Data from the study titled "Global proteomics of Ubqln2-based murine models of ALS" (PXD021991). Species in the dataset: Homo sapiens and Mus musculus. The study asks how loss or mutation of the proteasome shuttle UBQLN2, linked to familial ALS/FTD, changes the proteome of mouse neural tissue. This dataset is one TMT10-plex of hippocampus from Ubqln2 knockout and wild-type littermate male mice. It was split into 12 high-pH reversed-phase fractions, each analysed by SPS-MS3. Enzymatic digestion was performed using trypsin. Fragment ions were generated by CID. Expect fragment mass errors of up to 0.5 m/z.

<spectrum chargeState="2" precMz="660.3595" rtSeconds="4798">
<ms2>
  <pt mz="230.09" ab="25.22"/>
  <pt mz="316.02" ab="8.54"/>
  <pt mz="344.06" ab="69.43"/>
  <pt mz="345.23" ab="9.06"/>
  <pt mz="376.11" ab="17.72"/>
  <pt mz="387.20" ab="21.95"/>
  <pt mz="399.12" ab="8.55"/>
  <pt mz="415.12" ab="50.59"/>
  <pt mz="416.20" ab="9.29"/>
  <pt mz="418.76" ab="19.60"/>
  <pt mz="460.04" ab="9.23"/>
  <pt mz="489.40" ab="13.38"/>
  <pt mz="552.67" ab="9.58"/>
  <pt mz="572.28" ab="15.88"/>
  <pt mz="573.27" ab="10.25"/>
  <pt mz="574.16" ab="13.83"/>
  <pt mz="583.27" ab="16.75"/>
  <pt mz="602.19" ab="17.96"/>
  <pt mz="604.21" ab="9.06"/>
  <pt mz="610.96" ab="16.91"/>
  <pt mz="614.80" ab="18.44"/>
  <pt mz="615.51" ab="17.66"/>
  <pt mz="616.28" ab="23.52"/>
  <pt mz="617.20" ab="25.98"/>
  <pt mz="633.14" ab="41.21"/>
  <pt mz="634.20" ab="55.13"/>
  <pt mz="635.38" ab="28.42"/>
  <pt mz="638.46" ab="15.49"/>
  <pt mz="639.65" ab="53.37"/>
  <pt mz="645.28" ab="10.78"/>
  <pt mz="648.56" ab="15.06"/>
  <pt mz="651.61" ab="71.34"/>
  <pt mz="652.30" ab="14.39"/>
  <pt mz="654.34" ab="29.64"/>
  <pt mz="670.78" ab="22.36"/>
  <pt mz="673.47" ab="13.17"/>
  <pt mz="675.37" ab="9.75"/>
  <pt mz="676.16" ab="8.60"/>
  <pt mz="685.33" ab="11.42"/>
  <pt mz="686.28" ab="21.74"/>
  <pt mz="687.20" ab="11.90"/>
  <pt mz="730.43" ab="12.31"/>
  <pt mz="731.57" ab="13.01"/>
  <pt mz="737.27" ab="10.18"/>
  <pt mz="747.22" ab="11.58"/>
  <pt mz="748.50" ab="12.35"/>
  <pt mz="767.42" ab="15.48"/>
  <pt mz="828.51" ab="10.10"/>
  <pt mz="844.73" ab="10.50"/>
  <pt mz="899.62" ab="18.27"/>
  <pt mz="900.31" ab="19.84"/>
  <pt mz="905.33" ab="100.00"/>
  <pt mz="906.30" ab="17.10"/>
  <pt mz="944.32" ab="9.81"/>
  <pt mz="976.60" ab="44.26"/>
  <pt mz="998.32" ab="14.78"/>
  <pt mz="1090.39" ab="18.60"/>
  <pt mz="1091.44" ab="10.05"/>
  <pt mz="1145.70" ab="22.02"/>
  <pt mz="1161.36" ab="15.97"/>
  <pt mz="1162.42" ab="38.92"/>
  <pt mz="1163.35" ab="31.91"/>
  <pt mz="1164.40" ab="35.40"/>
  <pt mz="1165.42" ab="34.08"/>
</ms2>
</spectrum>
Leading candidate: (+229.16)-NAPAALC(+57.02)AFR
Posterior probability: 99%
Modifications: a TMT 6/10/11-plex tag on the N-terminus and carbamidomethylation on C7; Elemental formula: C55[13C]4H95N16[15N]O15S; Precursor error: +1.9 ppm; Matched intensity: 37%; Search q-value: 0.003; Protein: Plexin-D1 (Plxnd1, Q3UH93); Location: 385-394; Stretches of unproven order: P3-A4, C7-A8
Peak identities:
905.33,y8
651.61,precursor-H2O(2+)
344.06,b1
415.12,b2
976.60,y9
654.34,b5
1145.70,b9
387.20,a2
376.11,y3-NH3
906.30,y8 M+1
583.27,b4
767.42,b6
998.32,b8
737.27,y6
416.20,b2 M+1
316.02,a1